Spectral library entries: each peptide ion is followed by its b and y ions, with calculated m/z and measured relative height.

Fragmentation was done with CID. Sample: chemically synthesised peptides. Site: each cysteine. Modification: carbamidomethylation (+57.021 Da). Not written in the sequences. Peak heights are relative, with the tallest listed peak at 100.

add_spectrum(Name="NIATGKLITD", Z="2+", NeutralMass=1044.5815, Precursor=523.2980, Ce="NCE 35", Mz=np.array([228.134, 235.092, 295.181, 299.171, 348.177, 400.219, 406.255, 409.735, 456.779, 457.241, 461.261, 466.277, 585.336, 589.356, 646.377, 698.420, 747.425, 811.504, 818.462, 912.551, 931.546]), abundance=np.array([34, 19, 1, 12, 2, 12, 1, 1, 19, 19, 1, 1, 2, 1, 17, 3, 27, 31, 100, 2, 1]), label=["b2", "y2", "y5++", "b3", "y3", "b4", "b8++", "y8++", "b9++", "b5", "y4", "y9++", "b6", "y5", "y6", "b7", "y7", "b8", "y8", "b9", "y9"])

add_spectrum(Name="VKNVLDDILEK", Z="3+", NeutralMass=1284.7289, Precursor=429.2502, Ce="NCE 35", Mz=np.array([138.581, 147.113, 195.123, 221.145, 228.171, 251.665, 276.155, 277.687, 309.179, 335.200, 342.214, 366.692, 389.239, 392.714, 423.234, 441.282, 449.256, 472.769, 502.324, 505.798, 529.790, 554.366, 570.319, 593.838, 617.350, 669.393, 732.377, 784.420, 845.461, 897.504, 1010.588, 1058.573]), abundance=np.array([1, 2, 1, 1, 3, 3, 5, 36, 4, 18, 2, 15, 48, 17, 2, 17, 5, 1, 11, 2, 3, 10, 5, 23, 22, 5, 100, 10, 3, 2, 1, 1]), label=["y2++", "y1", "y3++", "b4++", "b2", "y4++", "y2", "b5++", "y5++", "b6++", "b3", "y6++", "y3", "b7++", "y7++", "b4", "b8++", "y8++", "y4", "b9++", "y9++", "b5", "b10++", "y10++", "y5", "b6", "y6", "b7", "y7", "b8", "b9", "y9"])

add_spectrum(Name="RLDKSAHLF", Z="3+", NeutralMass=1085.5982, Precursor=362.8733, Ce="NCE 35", Mz=np.array([135.600, 166.086, 193.113, 244.137, 257.161, 270.192, 279.170, 287.653, 336.195, 351.700, 385.219, 404.725, 409.214, 416.229, 461.267, 465.756, 487.266, 513.314, 574.298, 600.346, 671.383, 702.393, 808.442, 817.420]), abundance=np.array([1, 20, 1, 1, 2, 8, 20, 13, 1, 14, 21, 90, 4, 3, 100, 1, 5, 13, 9, 1, 1, 1, 1, 1]), label=["b2++", "y1", "b3++", "y4++", "b4++", "b2", "y2", "y5++", "b6++", "y6++", "b3", "b7++", "y7++", "y3", "b8++", "y8++", "y4", "b4", "y5", "b5", "b6", "y6", "b7", "y7"])

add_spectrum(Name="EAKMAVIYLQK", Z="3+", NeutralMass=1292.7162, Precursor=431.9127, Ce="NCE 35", Mz=np.array([138.089, 147.113, 194.631, 201.087, 266.133, 275.171, 276.163, 315.668, 329.182, 332.705, 372.210, 382.239, 388.255, 417.758, 453.741, 460.222, 510.283, 531.260, 547.326, 551.319, 574.313, 582.844, 630.328, 664.403, 743.412, 763.471, 834.508, 906.475]), abundance=np.array([1, 3, 1, 1, 1, 6, 36, 5, 1, 64, 10, 5, 28, 1, 3, 1, 2, 2, 2, 100, 3, 1, 12, 44, 3, 1, 1, 1]), label=["y2++", "y1", "y3++", "b2", "b5++", "y2", "y4++", "b6++", "b3", "y5++", "b7++", "y6++", "y3", "y7++", "b8++", "b4", "b9++", "b5", "y9++", "y4", "b10++", "y10++", "b6", "y5", "b7", "y6", "y7", "b8"])

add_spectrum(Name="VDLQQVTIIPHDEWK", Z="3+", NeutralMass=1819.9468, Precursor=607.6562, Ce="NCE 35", Mz=np.array([215.103, 289.134, 328.187, 333.192, 357.664, 406.190, 456.245, 462.235, 462.732, 519.274, 569.798, 577.262, 584.304, 619.332, 680.367, 683.362, 683.372, 714.321, 744.888, 747.391, 784.420, 803.933, 811.373, 861.446, 897.504, 924.457, 1010.588, 1037.542, 1107.641, 1138.589, 1237.658, 1365.716, 1488.769]), abundance=np.array([9, 1, 8, 14, 10, 30, 8, 2, 44, 7, 47, 3, 10, 26, 1, 57, 57, 3, 9, 28, 4, 100, 77, 53, 19, 12, 5, 4, 1, 5, 1, 1, 1]), label=["b2", "y4++", "b3", "y2", "y5++", "y6++", "b4", "y3", "y7++", "y8++", "y9++", "y4", "b5", "y10++", "b12++", "y11++", "b6", "y5", "b13++", "y12++", "b7", "y13++", "y6", "y14++", "b8", "y7", "b9", "y8", "b10", "y9", "y10", "y11", "b13"])

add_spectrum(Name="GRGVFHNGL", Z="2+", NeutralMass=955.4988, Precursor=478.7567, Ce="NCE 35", Mz=np.array([189.123, 214.130, 259.148, 271.151, 303.166, 327.677, 370.220, 372.195, 384.699, 413.209, 440.225, 517.288, 587.294, 654.347, 686.362, 743.383, 768.390, 825.411]), abundance=np.array([2, 2, 1, 1, 8, 29, 15, 1, 100, 90, 9, 21, 6, 50, 1, 3, 1, 1]), label=["y2", "b2", "b5++", "b3", "y3", "b6++", "b4", "y7++", "b7++", "b8++", "y4", "b5", "y5", "b6", "y6", "y7", "b7", "b8"])

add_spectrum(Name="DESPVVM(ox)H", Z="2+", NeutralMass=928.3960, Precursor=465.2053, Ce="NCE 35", Mz=np.array([156.077, 245.077, 251.128, 299.655, 303.112, 332.109, 343.171, 402.181, 407.692, 429.162, 501.249, 528.230, 598.302, 627.298, 685.334, 774.334]), abundance=np.array([3, 67, 1, 13, 5, 58, 32, 10, 2, 2, 3, 6, 100, 3, 89, 3]), label=["y1", "b2", "y4++", "y5++", "y2", "b3", "y6++", "y3", "y7++", "b4", "y4", "b5", "y5", "b6", "y6", "b7"])

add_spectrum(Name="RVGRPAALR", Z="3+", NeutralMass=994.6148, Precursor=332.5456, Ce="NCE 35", Mz=np.array([157.103, 175.119, 180.124, 235.153, 256.177, 264.169, 283.680, 288.203, 313.198, 319.198, 342.219, 354.717, 359.240, 370.730, 411.259, 420.264, 430.277, 469.299, 527.330, 566.352, 637.389, 683.431, 708.426, 740.453]), abundance=np.array([6, 28, 1, 98, 10, 29, 2, 12, 100, 5, 2, 21, 30, 15, 52, 49, 14, 77, 58, 1, 1, 1, 1, 1]), label=["b3++", "y1", "y3++", "b4++", "b2", "y5++", "b5++", "y2", "b3", "b6++", "y6++", "b7++", "y3", "y7++", "b8++", "y8++", "y4", "b4", "y5", "b5", "b6", "y6", "b7", "y7"])